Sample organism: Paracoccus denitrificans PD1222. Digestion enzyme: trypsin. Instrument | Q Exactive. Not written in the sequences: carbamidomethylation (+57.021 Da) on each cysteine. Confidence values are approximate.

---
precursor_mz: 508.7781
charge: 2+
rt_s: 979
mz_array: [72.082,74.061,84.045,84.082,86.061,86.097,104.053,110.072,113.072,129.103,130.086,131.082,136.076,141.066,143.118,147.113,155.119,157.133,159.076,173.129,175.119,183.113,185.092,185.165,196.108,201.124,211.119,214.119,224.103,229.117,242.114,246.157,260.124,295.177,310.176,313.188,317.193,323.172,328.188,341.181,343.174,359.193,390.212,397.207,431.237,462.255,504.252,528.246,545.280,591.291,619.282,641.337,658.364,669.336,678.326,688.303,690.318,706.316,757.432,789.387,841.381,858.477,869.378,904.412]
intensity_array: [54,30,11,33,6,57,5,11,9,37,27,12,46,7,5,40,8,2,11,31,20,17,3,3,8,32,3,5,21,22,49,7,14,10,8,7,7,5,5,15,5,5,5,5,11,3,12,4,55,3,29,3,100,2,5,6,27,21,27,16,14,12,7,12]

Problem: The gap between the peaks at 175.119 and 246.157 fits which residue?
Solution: The separation is 71.038, consistent with alanine (A) at residue mass 71.037.

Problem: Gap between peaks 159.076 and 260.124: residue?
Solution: The spacing comes out at 101.048. That corresponds to threonine (T), residue mass 101.048.

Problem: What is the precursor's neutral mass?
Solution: The m/z less the proton mass (1.00728), all multiplied by 2, is 1015.542 Da.

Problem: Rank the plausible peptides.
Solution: GTTVINNAAR
Match confidence: 98%

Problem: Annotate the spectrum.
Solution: V immonium at 72.08; T immonium at 74.06; L/I immonium at 86.10; a(2) at 131.08; b(2)-H2O at 141.07; b(2) at 159.08; int TV-CO at 173.13; y(1) at 175.12; int TV-H2O at 183.11; int TV at 201.12; b(3)-H2O at 242.11; y(2) at 246.16; b(3) at 260.12; y(3) at 317.19; b(4)-H2O at 341.18; b(4) at 359.19; y(4) at 431.24; y(5) at 545.28; y(6)-NH3 at 641.34; y(6) at 658.36; y(7) at 757.43; y(8) at 858.48

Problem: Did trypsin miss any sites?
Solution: No missed cleavages.

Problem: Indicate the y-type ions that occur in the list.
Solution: y1, y2, y3, y4, y5, y6, y7 and y8.